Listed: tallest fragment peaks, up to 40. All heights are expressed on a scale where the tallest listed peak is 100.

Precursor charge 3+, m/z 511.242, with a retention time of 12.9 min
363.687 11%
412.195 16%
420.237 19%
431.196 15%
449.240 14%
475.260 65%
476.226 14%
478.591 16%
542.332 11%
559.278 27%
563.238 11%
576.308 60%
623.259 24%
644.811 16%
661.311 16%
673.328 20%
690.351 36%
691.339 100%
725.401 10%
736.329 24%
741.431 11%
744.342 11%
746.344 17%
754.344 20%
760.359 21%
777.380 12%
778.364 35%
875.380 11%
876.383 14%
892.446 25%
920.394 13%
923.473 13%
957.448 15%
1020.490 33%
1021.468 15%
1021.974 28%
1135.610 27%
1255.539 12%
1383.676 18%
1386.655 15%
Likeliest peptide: ELNHM(+15.99)LSDTGNR(+0.98)K, weak / ELNHM(+15.99)LSDTGN(+0.98)RK, very weak
Annotated peaks for the leading candidate: 412.20 is b7-18^2 | 475.26 is y4 | 476.23 is b4-18 | 559.28 is y5-17 | 576.31 is y5 | 623.26 is b5-18 | 673.33 is y6-18 | 690.35 is b6-64 | 691.34 is y6 | 754.34 is b6 | 760.36 is y7-18 | 777.38 is b7-64 | 778.36 is y7

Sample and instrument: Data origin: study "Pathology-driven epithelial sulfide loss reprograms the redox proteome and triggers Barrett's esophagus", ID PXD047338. Sample source (organism): Homo sapiens. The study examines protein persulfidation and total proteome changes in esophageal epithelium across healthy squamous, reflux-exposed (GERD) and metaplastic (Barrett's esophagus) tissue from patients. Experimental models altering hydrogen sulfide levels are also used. The proteins were cleaved with trypsin. The instrument in this experiment was timsTOF Pro 2.